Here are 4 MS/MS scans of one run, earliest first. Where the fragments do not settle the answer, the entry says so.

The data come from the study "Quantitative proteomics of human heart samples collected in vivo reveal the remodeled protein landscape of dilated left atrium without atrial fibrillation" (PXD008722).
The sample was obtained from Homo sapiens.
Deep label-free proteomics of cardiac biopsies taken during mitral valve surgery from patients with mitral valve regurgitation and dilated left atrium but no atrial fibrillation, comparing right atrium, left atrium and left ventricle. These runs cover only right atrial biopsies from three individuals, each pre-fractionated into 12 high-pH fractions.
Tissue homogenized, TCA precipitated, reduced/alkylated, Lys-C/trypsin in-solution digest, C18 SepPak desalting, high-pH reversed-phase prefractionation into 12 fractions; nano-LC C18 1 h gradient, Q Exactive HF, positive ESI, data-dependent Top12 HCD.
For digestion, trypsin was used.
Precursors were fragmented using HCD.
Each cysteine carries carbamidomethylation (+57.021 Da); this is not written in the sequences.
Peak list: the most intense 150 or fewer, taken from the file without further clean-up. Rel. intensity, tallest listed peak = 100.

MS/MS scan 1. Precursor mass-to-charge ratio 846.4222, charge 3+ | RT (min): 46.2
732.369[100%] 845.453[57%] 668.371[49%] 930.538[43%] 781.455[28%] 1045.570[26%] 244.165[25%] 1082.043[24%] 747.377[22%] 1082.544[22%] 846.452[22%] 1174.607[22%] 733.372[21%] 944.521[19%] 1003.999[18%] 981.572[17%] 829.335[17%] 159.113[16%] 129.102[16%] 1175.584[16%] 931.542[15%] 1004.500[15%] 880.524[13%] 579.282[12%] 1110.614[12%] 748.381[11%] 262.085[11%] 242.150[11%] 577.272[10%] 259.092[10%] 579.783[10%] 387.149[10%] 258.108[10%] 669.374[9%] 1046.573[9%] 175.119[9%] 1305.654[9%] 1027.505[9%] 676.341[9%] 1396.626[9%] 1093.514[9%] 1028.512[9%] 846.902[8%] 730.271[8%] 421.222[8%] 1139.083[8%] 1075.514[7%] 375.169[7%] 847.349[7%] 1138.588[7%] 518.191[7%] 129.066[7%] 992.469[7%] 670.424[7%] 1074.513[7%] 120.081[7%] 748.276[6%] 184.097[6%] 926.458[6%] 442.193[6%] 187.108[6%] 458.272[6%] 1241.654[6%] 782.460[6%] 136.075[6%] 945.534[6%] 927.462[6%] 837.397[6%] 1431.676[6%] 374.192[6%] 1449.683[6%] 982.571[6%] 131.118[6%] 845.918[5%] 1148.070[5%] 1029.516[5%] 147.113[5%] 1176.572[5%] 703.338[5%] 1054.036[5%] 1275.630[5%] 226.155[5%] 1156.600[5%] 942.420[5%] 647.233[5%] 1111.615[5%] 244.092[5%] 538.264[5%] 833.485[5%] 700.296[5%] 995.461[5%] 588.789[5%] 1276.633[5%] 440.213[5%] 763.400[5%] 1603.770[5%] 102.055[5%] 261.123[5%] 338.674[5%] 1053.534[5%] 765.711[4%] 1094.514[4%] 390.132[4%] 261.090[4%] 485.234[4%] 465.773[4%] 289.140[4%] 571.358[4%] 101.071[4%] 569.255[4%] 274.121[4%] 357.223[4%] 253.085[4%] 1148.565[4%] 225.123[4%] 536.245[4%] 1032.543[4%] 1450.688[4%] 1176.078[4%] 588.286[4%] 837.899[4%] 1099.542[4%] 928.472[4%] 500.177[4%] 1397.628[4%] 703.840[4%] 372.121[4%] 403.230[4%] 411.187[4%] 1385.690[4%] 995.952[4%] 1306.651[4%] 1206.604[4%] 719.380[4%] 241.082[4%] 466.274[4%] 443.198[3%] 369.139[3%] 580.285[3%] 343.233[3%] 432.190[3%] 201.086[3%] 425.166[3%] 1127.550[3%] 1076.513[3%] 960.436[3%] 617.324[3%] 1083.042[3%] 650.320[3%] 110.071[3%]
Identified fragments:
* 930.54 = y(8)
* 1082.04 = y(19)++
* 1082.54 = y(19)++ M+1
* 1004.00 = y(17)++
* 931.54 = y(8) M+1
* 1004.50 = y(17)++ M+1
* 262.09 = b(2)
* 175.12 = y(1)
* 1093.51 = b(10)
* 1139.08 = y(20)++ M+1
* 375.17 = b(3)
* 1138.59 = y(20)++
* 670.42 = y(6)
* 458.27 = y(4)
* 136.08 = immonium Y
* 1029.52 = b(10)-CH4SO
* 1054.04 = y(18)++ M+1
* 833.49 = y(7)
* 1053.53 = y(18)++
* 1094.51 = b(10) M+1
* 465.77 = y(8)++
* 571.36 = y(5)
* 588.29 = b(6)
* 466.27 = y(8)++ M+1
* 432.19 = b(4)
* 1083.04 = y(19)++ M+2
Proposed peptides:
#1 M[+15.9949]NLGVGAYRDDNGK[+100.0160]PYVLPSVR (85%)
#2 something else (15%)
Molecular formula: C110H173N31O36S | Monoisotopic mass: 2536.2380 Da

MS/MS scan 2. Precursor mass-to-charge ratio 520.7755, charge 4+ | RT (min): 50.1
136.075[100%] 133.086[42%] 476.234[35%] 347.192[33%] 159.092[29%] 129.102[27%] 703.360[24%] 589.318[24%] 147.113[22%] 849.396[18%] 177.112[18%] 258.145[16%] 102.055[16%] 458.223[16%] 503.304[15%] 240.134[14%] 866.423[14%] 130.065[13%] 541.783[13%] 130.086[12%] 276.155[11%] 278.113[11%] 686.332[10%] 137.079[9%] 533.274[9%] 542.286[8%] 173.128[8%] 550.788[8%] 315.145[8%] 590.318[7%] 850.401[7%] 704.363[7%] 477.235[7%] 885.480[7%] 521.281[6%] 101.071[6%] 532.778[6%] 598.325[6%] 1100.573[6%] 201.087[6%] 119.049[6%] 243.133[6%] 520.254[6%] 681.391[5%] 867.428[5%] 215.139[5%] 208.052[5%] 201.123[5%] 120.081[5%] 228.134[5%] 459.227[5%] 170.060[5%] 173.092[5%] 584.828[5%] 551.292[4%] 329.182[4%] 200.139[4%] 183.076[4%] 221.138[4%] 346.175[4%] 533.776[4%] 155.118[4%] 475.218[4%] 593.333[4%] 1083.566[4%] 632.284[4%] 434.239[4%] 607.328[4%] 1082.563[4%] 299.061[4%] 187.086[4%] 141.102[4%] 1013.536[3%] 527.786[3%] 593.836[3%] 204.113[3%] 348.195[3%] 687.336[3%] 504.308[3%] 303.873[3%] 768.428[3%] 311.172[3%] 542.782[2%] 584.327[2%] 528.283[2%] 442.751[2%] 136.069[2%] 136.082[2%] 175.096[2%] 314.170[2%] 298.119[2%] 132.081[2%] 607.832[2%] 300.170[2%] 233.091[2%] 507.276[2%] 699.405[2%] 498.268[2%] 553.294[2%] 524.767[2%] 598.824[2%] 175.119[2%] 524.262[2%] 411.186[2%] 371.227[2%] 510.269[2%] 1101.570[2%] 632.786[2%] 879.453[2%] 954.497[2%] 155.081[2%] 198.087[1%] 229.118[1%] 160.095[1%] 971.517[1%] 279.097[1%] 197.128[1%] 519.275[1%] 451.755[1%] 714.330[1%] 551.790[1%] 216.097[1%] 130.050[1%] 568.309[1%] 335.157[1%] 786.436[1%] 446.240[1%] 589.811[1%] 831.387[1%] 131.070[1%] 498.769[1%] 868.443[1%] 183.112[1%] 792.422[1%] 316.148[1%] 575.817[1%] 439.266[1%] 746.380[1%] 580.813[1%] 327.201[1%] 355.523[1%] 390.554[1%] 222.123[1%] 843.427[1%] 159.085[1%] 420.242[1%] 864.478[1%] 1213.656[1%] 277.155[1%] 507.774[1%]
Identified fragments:
* 136.08 = immonium Y
* 476.23 = y(4)
* 347.19 = y(3)
* 159.09 = immonium W
* 129.10 = y(1)-H2O
* 703.36 = y(6)
* 589.32 = y(5)
* 147.11 = y(1)
* 849.40 = y(7)-NH3
* 258.15 = b(2)
* 102.06 = a(1)
* 458.22 = y(4)-H2O
* 240.13 = b(2)-H2O
* 866.42 = y(7)
* 541.78 = b(9)-H2O++
* 130.09 = y(1)-NH3
* 276.16 = y(2)
* 278.11 = int. YN
* 686.33 = y(6)-NH3
* 137.08 = immonium Y M+1
* 542.29 = b(9)-H2O++ M+1
* 173.13 = int. SI-CO
* 550.79 = b(9)++
* 315.15 = int. WQ
* 590.32 = y(5) M+1
* 850.40 = y(7)-NH3 M+1
* 704.36 = y(6) M+1
* 477.24 = y(4) M+1
* 885.48 = b(7)
* 101.07 = immonium Q
* 598.33 = b(10)-H2O++
* 1100.57 = b(9)
* 201.09 = int. EA
* 243.13 = int. EL
* 681.39 = b(6)-H2O
* 867.43 = y(7) M+1
* 215.14 = int. EL-CO
* 201.12 = int. SI
* 228.13 = int. NL
* 459.23 = y(4)-H2O M+1
* 173.09 = int. EA-CO
* 551.29 = b(9)++ M+1
* 329.18 = b(3)
* 200.14 = int. KA
* 183.08 = int. EA-H2O
* 1083.57 = b(9)-H2O M+1
* 434.24 = b(7)-H2O++
* 607.33 = b(10)++
* 1082.56 = b(9)-H2O
* 1013.54 = b(8)
* 348.20 = y(3) M+1
* 687.34 = y(6)-NH3 M+1
* 311.17 = b(3)-H2O
* 542.78 = b(9)-H2O++ M+2
* 314.17 = int. LEA
* 607.83 = b(10)++ M+1
* 300.17 = int. LW
* 507.28 = b(8)++
* 699.41 = b(6)
* 498.27 = b(8)-H2O++
* 524.77 = y(9)-H2O++
* 598.82 = b(10)-H2O++ M+1
* 371.23 = int. KEL
* 1101.57 = b(9) M+1
* 198.09 = int. QS-H2O
* 160.10 = immonium W M+1
* 551.79 = b(9)++ M+2
* 216.10 = int. QS
* 568.31 = b(5)-H2O
* 498.77 = b(8)-H2O++ M+1
* 183.11 = int. SI-H2O
* 316.15 = int. WQ M+1
* 439.27 = b(4)-H2O
* 1213.66 = b(10)
* 277.16 = int. IY
* 507.77 = b(8)++ M+1
Proposed peptides:
#1 EKAKELWQSIYNLEAEK at M+1 (99%)
Molecular formula: C94H147N23O30 | Monoisotopic mass: 2078.0684 Da

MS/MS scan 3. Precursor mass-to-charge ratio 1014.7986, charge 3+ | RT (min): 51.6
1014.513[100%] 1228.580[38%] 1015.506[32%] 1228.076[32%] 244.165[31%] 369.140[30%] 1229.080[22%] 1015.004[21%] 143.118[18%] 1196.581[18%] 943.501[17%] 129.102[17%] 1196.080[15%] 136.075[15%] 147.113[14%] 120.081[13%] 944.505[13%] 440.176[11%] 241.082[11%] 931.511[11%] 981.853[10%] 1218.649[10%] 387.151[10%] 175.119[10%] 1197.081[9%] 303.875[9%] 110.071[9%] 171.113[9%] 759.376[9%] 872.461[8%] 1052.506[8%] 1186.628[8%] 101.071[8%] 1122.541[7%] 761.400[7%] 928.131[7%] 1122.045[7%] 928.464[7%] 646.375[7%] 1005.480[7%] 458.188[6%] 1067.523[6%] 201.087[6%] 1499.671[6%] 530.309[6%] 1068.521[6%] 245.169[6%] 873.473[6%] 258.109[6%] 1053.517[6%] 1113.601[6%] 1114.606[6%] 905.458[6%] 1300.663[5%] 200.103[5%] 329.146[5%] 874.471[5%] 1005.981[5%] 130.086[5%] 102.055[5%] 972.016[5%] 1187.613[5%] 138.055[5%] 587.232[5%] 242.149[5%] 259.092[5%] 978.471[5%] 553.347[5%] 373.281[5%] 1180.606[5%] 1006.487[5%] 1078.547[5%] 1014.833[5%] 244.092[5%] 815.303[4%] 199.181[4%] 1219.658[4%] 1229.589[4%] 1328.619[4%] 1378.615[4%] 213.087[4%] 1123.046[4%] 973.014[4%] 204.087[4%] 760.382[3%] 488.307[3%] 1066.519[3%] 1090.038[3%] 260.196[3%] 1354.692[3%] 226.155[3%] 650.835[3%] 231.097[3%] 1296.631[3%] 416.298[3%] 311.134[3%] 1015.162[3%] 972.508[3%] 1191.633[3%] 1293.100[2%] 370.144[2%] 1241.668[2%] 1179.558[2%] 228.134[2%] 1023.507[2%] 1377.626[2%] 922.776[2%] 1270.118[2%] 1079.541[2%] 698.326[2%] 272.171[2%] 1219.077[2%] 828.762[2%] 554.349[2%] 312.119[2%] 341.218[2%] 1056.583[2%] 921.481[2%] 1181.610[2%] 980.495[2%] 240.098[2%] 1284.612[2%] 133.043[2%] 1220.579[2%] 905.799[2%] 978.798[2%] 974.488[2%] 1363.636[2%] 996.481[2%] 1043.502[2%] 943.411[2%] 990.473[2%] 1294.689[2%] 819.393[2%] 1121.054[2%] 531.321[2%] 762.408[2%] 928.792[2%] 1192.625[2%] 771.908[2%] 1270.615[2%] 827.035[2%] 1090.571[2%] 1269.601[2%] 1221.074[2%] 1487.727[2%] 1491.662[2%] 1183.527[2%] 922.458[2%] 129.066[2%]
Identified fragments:
* 369.14 = b(3)-H2O
* 129.10 = y(1)-H2O
* 136.08 = immonium Y
* 147.11 = y(1)
* 440.18 = b(4)-H2O
* 241.08 = b(2)-H2O
* 387.15 = b(3)
* 101.07 = immonium Q
* 646.38 = y(6)
* 458.19 = b(4)
* 329.15 = int. EQA
* 130.09 = y(1)-NH3
* 102.06 = a(1)
* 587.23 = b(5)
* 259.09 = b(2)
* 373.28 = y(3)
* 1328.62 = y(25)++
* 488.31 = y(4)
* 260.20 = y(2)
* 231.10 = a(2)
* 311.13 = int. EQA-H2O
* 1293.10 = y(24)++
* 370.14 = b(3)-H2O M+1
* 1043.50 = y(19)++
Proposed peptides:
#1 EEQAEPDGTEDADKSAYLM[+31.9898]GLNSADLLK (40%)
#2 something else (60%)

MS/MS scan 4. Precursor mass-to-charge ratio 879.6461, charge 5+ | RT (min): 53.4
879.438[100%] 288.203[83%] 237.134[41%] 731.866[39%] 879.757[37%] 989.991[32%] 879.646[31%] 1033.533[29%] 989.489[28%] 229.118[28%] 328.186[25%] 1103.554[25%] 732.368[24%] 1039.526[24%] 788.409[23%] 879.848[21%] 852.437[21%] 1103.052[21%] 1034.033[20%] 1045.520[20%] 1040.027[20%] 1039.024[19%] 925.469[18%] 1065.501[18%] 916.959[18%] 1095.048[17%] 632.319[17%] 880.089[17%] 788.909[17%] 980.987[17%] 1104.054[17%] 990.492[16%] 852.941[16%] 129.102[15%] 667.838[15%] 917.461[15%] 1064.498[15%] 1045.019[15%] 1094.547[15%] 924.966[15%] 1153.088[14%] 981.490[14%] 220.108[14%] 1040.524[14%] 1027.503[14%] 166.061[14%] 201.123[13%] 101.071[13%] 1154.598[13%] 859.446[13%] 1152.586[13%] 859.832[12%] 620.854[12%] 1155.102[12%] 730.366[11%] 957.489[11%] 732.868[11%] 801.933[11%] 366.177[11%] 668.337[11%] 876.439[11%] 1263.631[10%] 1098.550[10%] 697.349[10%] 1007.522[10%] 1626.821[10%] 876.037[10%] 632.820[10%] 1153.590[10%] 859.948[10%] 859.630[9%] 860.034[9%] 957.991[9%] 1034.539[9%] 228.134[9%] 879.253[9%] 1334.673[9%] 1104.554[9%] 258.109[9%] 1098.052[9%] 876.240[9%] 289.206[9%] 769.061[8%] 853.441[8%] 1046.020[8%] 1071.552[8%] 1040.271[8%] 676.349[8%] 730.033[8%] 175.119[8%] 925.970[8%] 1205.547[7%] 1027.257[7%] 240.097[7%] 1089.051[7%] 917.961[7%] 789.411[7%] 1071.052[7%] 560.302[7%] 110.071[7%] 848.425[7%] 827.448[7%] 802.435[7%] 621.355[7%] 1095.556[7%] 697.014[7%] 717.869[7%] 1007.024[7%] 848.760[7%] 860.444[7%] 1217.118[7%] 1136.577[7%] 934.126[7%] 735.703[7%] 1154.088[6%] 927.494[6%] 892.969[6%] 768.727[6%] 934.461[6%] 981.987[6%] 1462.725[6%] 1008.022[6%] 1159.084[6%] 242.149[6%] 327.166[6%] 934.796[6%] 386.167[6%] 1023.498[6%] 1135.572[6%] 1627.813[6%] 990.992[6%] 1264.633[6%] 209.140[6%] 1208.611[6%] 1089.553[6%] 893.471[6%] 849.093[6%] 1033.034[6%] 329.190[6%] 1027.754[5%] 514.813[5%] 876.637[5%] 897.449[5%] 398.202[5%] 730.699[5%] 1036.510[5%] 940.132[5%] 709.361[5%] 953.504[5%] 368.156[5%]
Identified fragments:
* 288.20 = y(2)
* 237.13 = b(2)
* 731.87 = b(12)++
* 989.99 = y(17)++ M+1
* 989.49 = y(17)++
* 229.12 = int. VE
* 1103.55 = y(19)++ M+1
* 732.37 = b(12)++ M+1
* 1039.53 = y(18)++ M+1
* 788.41 = b(13)++
* 852.44 = b(14)++
* 1103.05 = y(19)++
* 1045.52 = b(17)++ M+1
* 1040.03 = y(18)++ M+2
* 1039.02 = y(18)++
* 925.47 = y(16)++ M+1
* 916.96 = b(15)++
* 1095.05 = b(18)++ M+1
* 632.32 = b(10)++
* 788.91 = b(13)++ M+1
* 980.99 = b(16)++
* 1104.05 = y(19)++ M+2
* 990.49 = y(17)++ M+2
* 852.94 = b(14)++ M+1
* 667.84 = b(11)++
* 917.46 = b(15)++ M+1
* 1045.02 = b(17)++
* 1094.55 = b(18)++
* 924.97 = y(16)++
* 1153.09 = y(20)++ M+1
* 981.49 = b(16)++ M+1
* 1040.52 = y(18)++ M+3
* 201.12 = int. VE-CO
* 101.07 = immonium Q
* 859.45 = y(15)++
* 1152.59 = y(20)++
* 620.85 = y(11)++
* 730.37 = b(18)+++ M+1
* 957.49 = y(17)-CH4SO++
* 732.87 = b(12)++ M+2
* 801.93 = y(14)++
* 366.18 = b(3)
* 668.34 = b(11)++ M+1
* 1263.63 = b(10)
* 697.35 = b(17)+++ M+1
* 1007.52 = y(18)-CH4SO++ M+1
* 632.82 = b(10)++ M+1
* 1153.59 = y(20)++ M+2
* 859.95 = y(15)++ M+1
* 957.99 = y(17)-CH4SO++ M+1
* 228.13 = int. QV
* 1334.67 = b(11)
* 1104.55 = y(19)++ M+3
* 258.11 = int. QE
* 289.21 = y(2) M+1
* 769.06 = y(20)+++ M+1
* 853.44 = b(14)++ M+2
* 1046.02 = b(17)++ M+2
* 1071.55 = y(19)-CH4SO++ M+1
* 730.03 = b(18)+++
* 175.12 = y(1)
* 925.97 = y(16)++ M+2
* 240.10 = int. QE-H2O
* 917.96 = b(15)++ M+2
* 789.41 = b(13)++ M+2
* 1071.05 = y(19)-CH4SO++
* 110.07 = immonium H
* 827.45 = y(15)-CH4SO++
* 802.44 = y(14)++ M+1
* 621.36 = y(11)++ M+1
* 1095.56 = b(18)++ M+2
* 697.01 = b(17)+++
* 1007.02 = y(18)-CH4SO++
* 860.44 = y(15)++ M+2
* 1136.58 = b(9) M+1
* 735.70 = y(19)+++
* 1154.09 = y(20)++ M+3
* 892.97 = y(16)-CH4SO++
* 768.73 = y(20)+++
* 981.99 = b(16)++ M+2
* 1462.73 = b(12)
* 1008.02 = y(18)-CH4SO++ M+2
* 242.15 = int. LQ
* 386.17 = int. QEQ
* 1135.57 = b(9)
* 990.99 = y(17)++ M+3
* 1264.63 = b(10) M+1
* 209.14 = a(2)
* 893.47 = y(16)-CH4SO++ M+1
* 514.81 = y(9)++
* 730.70 = b(18)+++ M+2
* 368.16 = int. QEQ-H2O
Proposed peptides:
#1 VHEEEIRELQAQLQEQQVQVEMDM[+15.9949]SKPDLTAALRDIR at M+2 (98%)
Molecular formula: C184H307N55O65S2 | Monoisotopic mass: 4391.1849 Da